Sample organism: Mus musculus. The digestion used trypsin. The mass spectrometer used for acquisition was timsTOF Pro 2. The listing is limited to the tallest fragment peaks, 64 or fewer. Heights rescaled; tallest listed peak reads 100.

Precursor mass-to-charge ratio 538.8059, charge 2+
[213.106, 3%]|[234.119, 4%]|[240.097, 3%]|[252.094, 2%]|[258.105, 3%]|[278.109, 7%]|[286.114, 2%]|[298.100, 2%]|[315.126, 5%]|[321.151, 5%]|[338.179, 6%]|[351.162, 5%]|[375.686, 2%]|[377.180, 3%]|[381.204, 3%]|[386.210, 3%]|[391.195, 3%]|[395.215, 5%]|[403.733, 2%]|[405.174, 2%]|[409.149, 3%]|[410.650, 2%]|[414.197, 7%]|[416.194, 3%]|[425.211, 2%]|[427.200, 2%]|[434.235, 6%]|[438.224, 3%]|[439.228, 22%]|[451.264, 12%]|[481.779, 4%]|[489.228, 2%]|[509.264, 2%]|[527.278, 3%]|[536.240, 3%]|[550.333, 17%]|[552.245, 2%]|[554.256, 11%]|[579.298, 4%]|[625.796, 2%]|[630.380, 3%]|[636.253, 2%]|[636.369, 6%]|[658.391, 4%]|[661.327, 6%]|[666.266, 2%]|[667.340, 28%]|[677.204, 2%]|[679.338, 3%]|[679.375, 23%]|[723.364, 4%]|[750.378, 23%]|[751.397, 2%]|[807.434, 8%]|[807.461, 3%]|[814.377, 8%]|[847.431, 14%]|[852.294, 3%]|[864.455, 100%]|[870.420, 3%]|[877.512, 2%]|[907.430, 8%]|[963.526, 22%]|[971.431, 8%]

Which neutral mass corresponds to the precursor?
Using (m/z − 1.00728) × 2, the mass is 1075.597 Da.

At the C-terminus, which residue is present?
Arginine (R)

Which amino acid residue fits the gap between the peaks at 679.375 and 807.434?
The residue matching the gap of 128.059 is glutamine (Q), residue mass 128.059.

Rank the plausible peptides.
LVGQEVLYR
Confidence: 99%

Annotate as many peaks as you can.
321.151: y2-NH3; 338.179: y2; 395.215: y6-H2O++; 414.197: VGQE internal; 434.235: y3-NH3; 451.264: y3; 527.278: b5; 550.333: y4; 679.375: y5; 807.434: y6; 847.431: y7-NH3; 864.455: y7; 963.526: y8
Probable co-eluting peptide: NFM(+15.99)IDTYR, charge 2, m/z 538.25; its peaks: 409.149: b3; 439.228: y3; 554.256: y4; 667.340: y5; 814.377: y6